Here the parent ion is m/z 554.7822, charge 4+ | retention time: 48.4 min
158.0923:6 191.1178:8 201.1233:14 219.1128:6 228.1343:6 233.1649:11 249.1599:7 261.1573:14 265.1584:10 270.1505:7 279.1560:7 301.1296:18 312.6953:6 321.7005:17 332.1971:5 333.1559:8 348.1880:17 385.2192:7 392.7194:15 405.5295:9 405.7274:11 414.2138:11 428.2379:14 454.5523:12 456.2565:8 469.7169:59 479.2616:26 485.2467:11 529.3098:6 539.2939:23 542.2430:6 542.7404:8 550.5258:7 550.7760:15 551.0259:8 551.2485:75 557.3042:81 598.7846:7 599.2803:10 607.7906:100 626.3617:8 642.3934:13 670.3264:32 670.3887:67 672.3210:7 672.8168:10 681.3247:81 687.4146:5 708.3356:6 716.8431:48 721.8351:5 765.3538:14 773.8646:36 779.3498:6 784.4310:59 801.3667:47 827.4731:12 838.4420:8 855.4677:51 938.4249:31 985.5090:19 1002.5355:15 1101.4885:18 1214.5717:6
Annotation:
y2 +NK: 261.1573
y3 +S: 348.1880
y4 +H: 485.2467
y6 +GQ: 670.3264
y7 +M: 801.3667
y8 +H: 938.4249
y8^2: 469.7169
y9 +Y: 1101.4885
y9^2: 551.2485
y10 +L: 1214.5717
y10^2: 607.7906
y10^3: 405.5295
y11^2 +F: 681.3247
y11^3: 454.5523
y12^2 +A: 716.8431
y13^2 +N: 773.8646
b3 +DLR: 385.2192
b4 +A: 456.2565
b5 +T: 557.3042
b5^2: 279.1560
b6 +L: 670.3887
b7 +N: 784.4310
b7^2: 392.7194
b8 +A: 855.4677
b8^2: 428.2379
b9 +F: 1002.5355
y9-H2O^2: 542.2430
y9-NH3^2: 542.7404
y10-H2O^2: 598.7846
y10-NH3^2: 599.2803
y11-H2O^2: 672.3210
y11-NH3^2: 672.8168
y12-NH3^2: 708.3356
y13-NH3^2: 765.3538
b5-H2O: 539.2939
b5-H2O^2: 270.1505
b8-NH3: 838.4420
b9-NH3: 985.5090
a2: 201.1233
a5: 529.3098
a6: 642.3934
a8: 827.4731
precursor-NH3^4: 550.5258
int AF-CO: 191.1178
int AF: 219.1128
int LN: 228.1343
int YH: 301.1296
int AFL: 332.1971
int NAF: 333.1559
int LYH: 414.2138
precursor-NH3^4 M+1: 550.7760
precursor-NH3^4 M+2: 551.0259
Leading candidate: DLRATLNAFLYHMGQHSNK
Confidence: 0.99
Molecular formula: C97H150N30O28S; Monoisotopic mass: 2215.0957 Da; Precursor error: +1.8 ppm; Matched intensity: 91%; Bond coverage: 14 of 18; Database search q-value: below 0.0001; Protein match: ATPase family AAA domain-containing protein 3B (ATAD3B, Q5T9A4); Location: 428-446; Organism: Homo sapiens; Neutral mass: 2215.100 Da; Order taken from the database: D1-R3, G14-Q15, N18-K19

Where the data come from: Species listed for the study: Homo sapiens and Mus musculus. Protein cleavage by trypsin. MS/MS on Orbitrap Fusion Lumos, fragmentation by HCD.